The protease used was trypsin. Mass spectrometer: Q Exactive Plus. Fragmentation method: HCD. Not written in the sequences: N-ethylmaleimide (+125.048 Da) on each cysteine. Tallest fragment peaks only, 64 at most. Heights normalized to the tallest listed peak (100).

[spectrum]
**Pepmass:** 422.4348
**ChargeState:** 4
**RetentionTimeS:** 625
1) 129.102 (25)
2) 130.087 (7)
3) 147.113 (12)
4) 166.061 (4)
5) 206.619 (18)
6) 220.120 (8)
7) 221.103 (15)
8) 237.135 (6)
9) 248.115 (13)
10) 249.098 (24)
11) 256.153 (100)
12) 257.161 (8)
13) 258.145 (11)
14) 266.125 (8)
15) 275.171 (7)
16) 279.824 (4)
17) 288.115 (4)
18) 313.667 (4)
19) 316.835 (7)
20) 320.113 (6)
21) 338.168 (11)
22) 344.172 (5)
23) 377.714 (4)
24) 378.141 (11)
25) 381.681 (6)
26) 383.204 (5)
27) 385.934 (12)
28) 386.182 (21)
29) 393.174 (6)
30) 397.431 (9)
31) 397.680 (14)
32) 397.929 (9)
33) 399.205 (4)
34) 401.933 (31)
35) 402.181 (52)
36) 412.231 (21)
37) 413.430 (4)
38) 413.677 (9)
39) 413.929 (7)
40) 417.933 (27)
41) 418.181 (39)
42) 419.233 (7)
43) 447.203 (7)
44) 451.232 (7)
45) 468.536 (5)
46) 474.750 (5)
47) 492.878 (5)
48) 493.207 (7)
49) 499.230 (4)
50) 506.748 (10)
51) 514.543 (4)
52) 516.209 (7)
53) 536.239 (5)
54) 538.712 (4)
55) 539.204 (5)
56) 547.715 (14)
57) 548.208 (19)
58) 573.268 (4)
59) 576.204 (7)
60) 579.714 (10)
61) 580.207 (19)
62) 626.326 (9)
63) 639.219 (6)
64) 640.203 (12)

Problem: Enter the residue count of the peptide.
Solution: Peptide length = 13 residues.

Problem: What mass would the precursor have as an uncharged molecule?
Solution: Result 1685.710 Da; calc: (m/z − 1.00728) × 4.

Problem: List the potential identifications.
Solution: {"QHEM(+15.99)DEM(+15.99)KDVHQK": "very strong, 99%"}

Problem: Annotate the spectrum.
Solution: y1-H2O+ (129.10); y1-NH3+ (130.09); y1+ (147.11); y3++ (206.62); int. VH (237.14); b2-H2O+ (248.12); b2-NH3+ (249.10); y4++ (256.15); y2-H2O+ (257.16); y2-NH3+ (258.15); b2+ (266.13); y2+ (275.17); y5++ (313.67); b5-H2O++ (320.11); y8+++ (344.17); y6++ (377.71); b3-NH3+ (378.14); y3+ (412.23); prec-H2O++++ (417.93); prec-NH3++++ (418.18); y7-CH4SO++ (419.23); y7++ (451.23); y8-H2O++ (506.75); y9++ (573.27); b9-H2O++ (579.71); b9-NH3++ (580.21); y5+ (626.33); b5-H2O+ (639.22); b5-NH3+ (640.20)

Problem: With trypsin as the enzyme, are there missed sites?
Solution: 1 left uncut: after K8.

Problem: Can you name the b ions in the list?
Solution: b2.

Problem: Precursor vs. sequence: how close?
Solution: The computed m/z is 422.4357; the error is therefore -2.2 ppm.